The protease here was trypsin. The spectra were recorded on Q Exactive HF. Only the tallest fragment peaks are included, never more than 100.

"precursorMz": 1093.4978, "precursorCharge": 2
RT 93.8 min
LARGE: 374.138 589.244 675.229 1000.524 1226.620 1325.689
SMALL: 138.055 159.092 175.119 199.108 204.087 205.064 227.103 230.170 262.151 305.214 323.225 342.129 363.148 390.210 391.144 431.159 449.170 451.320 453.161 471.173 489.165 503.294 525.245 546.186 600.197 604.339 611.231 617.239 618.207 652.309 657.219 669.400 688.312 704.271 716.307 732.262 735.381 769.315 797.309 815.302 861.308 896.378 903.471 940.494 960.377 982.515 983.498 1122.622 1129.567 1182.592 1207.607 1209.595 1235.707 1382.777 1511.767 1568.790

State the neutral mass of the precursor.
2184.981 Da. Working: subtract the proton mass 1.00728 from the m/z, then multiply by 2.

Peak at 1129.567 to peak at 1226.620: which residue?
The two peaks differ by 97.053; this matches proline (P), residue mass 97.053.

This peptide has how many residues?
Length: 20 residues.

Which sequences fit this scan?
[Acetyl]-SDPEM[Oxidation]GWVPEPPAMTLGASR
Reliability: high, 98%

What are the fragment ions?
- 1226.620: y12
- 1000.524: y10
- 1325.689: y13
- 675.229: b6
- 374.138: internal-PEM[Oxidation]
- 431.159: internal-PEM[Oxidation]G
- 983.498: y10-NH3
- 471.173: b4
- 227.103: internal-PE
- 861.308: b7
- 618.207: b5
- 1568.790: y15
- 617.239: internal-PEM[Oxidation]GW
- 657.219: b6-H2O
- 391.144: internal-M[Oxidation]GW
- 797.309: b7-CH4SO
- 896.378: b8-CH4SO
- 716.307: internal-PEM[Oxidation]GWV
- 1511.767: y14
- 1209.595: y12-NH3
- 342.129: b3
- 390.210: y4
- 600.197: b5-H2O
- 159.092: Imm-W
- 175.119: y1
- 453.161: b4-H2O
- 604.339: y6
- 903.471: y9
- 611.231: b6-CH4SO
- 489.165: internal-DPEM[Oxidation]
- 960.377: b8
- 1129.567: y11
- 982.515: y10-H2O
- 262.151: y2
- 503.294: y5
- 735.381: y7
- 205.064: internal-M[Oxidation]G
- 199.108: internal-PE-CO

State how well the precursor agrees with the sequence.
theoretical_mz=1093.4983; error=-0.4 ppm.

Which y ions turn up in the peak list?
y1, y2, y4, y5, y6, y7, y9, y10, y11, y12, y13, y14 and y15.